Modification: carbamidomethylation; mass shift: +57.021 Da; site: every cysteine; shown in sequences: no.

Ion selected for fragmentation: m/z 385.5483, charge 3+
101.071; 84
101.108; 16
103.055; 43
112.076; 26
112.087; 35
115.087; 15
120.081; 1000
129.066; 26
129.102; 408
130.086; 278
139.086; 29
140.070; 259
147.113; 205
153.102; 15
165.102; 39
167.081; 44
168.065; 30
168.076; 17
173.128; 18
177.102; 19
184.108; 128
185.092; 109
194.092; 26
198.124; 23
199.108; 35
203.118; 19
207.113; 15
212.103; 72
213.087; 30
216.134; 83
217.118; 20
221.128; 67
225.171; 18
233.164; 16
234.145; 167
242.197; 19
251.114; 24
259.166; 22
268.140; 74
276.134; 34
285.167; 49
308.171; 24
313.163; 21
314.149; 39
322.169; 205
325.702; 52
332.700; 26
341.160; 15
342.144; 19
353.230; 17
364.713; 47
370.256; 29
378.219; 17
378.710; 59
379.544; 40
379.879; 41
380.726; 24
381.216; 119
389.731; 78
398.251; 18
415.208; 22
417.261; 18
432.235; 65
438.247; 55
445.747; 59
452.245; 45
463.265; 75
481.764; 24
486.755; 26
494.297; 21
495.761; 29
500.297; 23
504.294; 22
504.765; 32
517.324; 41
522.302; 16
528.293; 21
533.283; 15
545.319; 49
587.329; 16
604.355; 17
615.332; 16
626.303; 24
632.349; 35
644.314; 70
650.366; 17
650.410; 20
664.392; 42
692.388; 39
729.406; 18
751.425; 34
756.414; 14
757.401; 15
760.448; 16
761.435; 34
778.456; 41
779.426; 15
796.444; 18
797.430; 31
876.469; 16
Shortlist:
#1 QTFQRIFSK	99%
PTMs: none
Chemical formula: C53H83N15O14
Monoisotopic mass: 1153.6244 Da
Precursor error: -1.1 ppm
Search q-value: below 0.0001
Species: Mus musculus
Neutral mass: 1153.623 Da
Explained peaks: y1 147.11, y2 234.15, y3 381.22, y4 494.30, y5²⁺ 325.70, y6 778.46, y6²⁺ 389.73, y7²⁺ 463.27, b8²⁺ 504.77, y1-H2O 129.10, y1-NH3 130.09, y2-H2O 216.13, y2-NH3 217.12, y6-H2O 760.45, y6-NH3 761.44, y6-H2O²⁺ 380.73, b2-H2O 212.10, b2-NH3 213.09, b5-NH3 644.31, b5-H2O²⁺ 322.17, b6-H2O 756.41, b6-NH3 757.40, b6-H2O²⁺ 378.71, b7-H2O²⁺ 452.25, b8-H2O²⁺ 495.76, a1 101.07, precursor-H2O³⁺ 379.54, internal FQ 276.13, internal QR 285.17, internal QRI 398.25, internal RIF 417.26, internal FQR 432.24, internal RIFS 504.29, internal TFQR 533.28, internal FQRI 545.32, imm(K) 101.11, imm(R-NH3) 112.09, imm(F) 120.08, precursor-H2O³⁺ isotope 379.88

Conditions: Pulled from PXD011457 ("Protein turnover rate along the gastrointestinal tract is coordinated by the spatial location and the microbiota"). Species: Mus musculus. Recorded for this sample: fraction: SAX fraction pH 11. The proteins had been digested by trypsin. Tandem mass spectra were obtained by HCD.